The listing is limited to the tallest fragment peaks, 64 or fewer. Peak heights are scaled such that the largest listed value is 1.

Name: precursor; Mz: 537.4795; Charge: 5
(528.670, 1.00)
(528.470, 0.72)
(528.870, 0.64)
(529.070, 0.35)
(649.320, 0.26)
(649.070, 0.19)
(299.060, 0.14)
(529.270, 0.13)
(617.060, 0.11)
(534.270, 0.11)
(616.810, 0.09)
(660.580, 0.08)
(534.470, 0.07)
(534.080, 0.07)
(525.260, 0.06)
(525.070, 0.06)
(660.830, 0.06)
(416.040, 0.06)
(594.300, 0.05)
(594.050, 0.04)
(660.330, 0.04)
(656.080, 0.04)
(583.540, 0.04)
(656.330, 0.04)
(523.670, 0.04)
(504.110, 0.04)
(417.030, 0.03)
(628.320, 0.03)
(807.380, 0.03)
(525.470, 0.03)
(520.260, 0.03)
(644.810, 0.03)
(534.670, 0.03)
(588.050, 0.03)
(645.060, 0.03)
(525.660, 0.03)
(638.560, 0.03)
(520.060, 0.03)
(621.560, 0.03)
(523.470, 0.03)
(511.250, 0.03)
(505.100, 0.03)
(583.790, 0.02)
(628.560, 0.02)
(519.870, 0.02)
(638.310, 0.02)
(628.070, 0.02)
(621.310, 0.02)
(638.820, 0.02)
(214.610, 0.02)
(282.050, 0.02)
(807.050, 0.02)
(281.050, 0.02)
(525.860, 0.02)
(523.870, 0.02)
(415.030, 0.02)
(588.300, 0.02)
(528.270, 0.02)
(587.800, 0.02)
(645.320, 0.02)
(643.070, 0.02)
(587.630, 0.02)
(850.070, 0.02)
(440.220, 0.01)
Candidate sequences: unknown

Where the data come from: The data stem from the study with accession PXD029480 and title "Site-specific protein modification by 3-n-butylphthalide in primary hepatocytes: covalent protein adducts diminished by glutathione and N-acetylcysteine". The biological material was derived from Rattus norvegicus. The digestion used trypsin. Instrument = Q Exactive HF-X.